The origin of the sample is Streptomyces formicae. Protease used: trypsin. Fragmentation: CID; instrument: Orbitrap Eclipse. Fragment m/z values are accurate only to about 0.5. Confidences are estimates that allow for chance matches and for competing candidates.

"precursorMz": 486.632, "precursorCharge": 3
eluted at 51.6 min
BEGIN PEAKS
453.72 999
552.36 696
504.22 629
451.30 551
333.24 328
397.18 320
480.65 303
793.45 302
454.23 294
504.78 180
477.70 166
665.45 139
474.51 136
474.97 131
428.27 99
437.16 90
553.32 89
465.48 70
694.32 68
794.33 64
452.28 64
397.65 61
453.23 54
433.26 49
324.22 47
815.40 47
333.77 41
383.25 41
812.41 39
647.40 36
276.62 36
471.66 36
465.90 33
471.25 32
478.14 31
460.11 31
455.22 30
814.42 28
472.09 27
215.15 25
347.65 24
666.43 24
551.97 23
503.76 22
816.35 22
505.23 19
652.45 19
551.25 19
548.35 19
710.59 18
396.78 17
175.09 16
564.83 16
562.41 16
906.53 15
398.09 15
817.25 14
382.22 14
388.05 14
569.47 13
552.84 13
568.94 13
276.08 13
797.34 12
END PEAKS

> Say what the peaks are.
- y1 +K(tmtpro), 451.30
- y2 +T, 552.36
- y3 +I, 665.45
- y3²⁺, 333.24
- b5, 694.32
- b5²⁺, 347.65
- b6 +V, 793.45
- b6²⁺, 397.18
- b7 +I, 906.53
- b7²⁺, 453.72
- b8²⁺ +T, 504.22
- y1-H2O, 433.26
- y3-H2O, 647.40
- y7-H2O²⁺, 474.51
- precursor-H2O³⁺, 480.65
- y1 isotope, 452.28
- y3 isotope, 666.43
- b6 isotope, 794.33

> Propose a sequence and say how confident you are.
* (tmtpro)-STGSGVITK(tmtpro): 0.99